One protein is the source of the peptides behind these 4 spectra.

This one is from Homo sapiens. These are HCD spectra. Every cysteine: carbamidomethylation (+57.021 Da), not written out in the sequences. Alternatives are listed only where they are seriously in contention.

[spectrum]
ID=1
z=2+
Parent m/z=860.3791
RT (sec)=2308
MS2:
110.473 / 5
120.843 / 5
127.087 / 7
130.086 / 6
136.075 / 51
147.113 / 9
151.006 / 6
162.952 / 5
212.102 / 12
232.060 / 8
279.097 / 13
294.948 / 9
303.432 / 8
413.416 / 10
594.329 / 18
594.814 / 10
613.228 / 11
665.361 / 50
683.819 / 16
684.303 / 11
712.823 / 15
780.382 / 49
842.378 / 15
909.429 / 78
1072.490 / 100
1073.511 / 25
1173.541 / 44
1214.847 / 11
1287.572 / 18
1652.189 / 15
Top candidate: YDGPNTYEDAGNYIK (prob. 0.99)
Interpreted peaks: y1 (147.113); y5 (594.329); y6 (665.361); y7 (780.382); y8 (909.429); y9 (1072.490); y10 (1173.541); y11 (1287.572); b2 (279.097); y1-NH3 (130.086); y12-H2O++ (683.819); y12-NH3++ (684.303); y13-NH3++ (712.823); internal PN (212.102); imm Y (136.075)

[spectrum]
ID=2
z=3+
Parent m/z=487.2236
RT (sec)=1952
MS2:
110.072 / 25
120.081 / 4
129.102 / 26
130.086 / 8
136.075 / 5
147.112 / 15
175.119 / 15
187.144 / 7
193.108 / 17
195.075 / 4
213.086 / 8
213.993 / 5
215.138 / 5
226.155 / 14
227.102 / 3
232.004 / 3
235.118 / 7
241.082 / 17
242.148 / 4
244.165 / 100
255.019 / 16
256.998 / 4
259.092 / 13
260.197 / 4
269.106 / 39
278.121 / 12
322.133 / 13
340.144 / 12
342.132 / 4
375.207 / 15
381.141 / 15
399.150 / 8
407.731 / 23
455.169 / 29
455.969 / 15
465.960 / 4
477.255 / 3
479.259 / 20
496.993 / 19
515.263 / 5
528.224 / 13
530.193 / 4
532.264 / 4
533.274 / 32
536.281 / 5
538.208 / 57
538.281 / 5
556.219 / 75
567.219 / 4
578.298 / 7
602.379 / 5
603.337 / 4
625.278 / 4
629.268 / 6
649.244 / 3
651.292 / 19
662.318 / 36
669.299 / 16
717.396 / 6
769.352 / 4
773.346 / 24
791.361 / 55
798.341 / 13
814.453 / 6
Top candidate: HMADTIEEGTMPK (prob. 0.99)
Interpreted peaks: y1 (147.112); y2 (244.165); y3 (375.207); y5 (533.274); y6 (662.318); y7 (791.361); b2 (269.106); b3 (340.144); b4 (455.169); b5 (556.219); b6 (669.299); b7 (798.341); y1-H2O (129.102); y1-NH3 (130.086); y2-H2O (226.155); y5-H2O (515.263); y7-H2O (773.346); b3-H2O (322.133); b5-H2O (538.208); b6-H2O (651.292); a5 (528.224); internal TI-CO (187.144); internal TI (215.138); internal EE-H2O (241.082); internal EE (259.092); imm H (110.072)

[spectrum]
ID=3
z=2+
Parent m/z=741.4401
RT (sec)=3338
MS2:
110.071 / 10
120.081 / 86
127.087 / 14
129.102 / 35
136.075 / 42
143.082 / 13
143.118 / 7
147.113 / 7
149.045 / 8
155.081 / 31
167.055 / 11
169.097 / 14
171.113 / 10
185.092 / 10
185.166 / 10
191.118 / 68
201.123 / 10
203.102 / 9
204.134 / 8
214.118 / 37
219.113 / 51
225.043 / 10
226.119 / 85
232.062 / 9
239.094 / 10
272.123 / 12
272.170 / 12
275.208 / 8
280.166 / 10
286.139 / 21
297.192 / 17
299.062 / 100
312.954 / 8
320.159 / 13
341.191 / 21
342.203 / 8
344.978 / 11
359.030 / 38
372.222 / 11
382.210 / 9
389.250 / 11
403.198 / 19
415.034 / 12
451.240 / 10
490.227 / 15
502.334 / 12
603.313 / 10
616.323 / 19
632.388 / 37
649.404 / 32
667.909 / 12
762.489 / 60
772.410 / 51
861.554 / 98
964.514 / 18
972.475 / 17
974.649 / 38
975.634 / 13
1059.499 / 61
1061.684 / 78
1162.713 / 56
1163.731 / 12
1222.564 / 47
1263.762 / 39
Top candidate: FATTSIVLFLNKK (prob. 0.99)
Interpreted peaks: y1 (147.113); y2 (275.208); y3 (389.250); y4 (502.334); y5 (649.404); y6 (762.489); y7 (861.554); y8 (974.649); y9 (1061.684); y10 (1162.713); y11 (1263.762); y11++ (632.388); y12++ (667.909); b2 (219.113); b3 (320.159); y1-H2O (129.102); y3-NH3 (372.222); b4-H2O (403.198); b5-H2O (490.227); b6-H2O (603.313); a2 (191.118); internal TT-H2O (185.092); internal SI (201.123); internal TT (203.102); imm F (120.081)

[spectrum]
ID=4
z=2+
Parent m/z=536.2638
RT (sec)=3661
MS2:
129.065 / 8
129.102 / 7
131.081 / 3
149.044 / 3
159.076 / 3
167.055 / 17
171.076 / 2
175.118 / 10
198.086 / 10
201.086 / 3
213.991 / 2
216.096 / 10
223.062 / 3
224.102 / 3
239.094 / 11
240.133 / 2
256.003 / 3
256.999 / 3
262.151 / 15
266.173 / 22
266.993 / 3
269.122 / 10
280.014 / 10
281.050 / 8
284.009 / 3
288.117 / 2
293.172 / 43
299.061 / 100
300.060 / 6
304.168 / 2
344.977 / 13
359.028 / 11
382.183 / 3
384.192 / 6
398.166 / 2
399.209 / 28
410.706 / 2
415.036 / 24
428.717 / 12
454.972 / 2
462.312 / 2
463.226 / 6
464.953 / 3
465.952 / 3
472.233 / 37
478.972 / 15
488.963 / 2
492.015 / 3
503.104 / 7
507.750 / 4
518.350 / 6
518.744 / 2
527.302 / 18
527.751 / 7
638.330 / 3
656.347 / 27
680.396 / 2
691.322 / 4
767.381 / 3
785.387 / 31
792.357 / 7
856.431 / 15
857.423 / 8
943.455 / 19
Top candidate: GASAEEKHSR (prob. 0.99)
Interpreted peaks: y1 (175.118); y2 (262.151); y3 (399.209); y4 (527.302); y5 (656.347); y6 (785.387); y7 (856.431); y7++ (428.717); y8 (943.455); y8++ (472.233); y9++ (507.750); b2 (129.065); b3 (216.096); y3-NH3 (382.183); y5-H2O (638.330); y6-H2O (767.381); y6-H2O++ (384.192); y8-H2O++ (463.226); b3-H2O (198.086); b4-H2O (269.122); b5-H2O (398.166); b8-H2O (792.357); precursor-NH3++ (527.751); internal AS-CO (131.081); internal AS (159.076); internal AE (201.086); internal SAE (288.117)

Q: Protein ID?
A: Guanine nucleotide-binding protein G(t) subunit alpha-1 (GNAT1, P11488).

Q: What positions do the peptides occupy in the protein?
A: GASAEEKHSR (4-13), HMADTIEEGTMPK (105-117), FATTSIVLFLNKK (255-267), YDGPNTYEDAGNYIK (286-300).

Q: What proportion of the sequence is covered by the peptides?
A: 51 of its 350 residues (15%).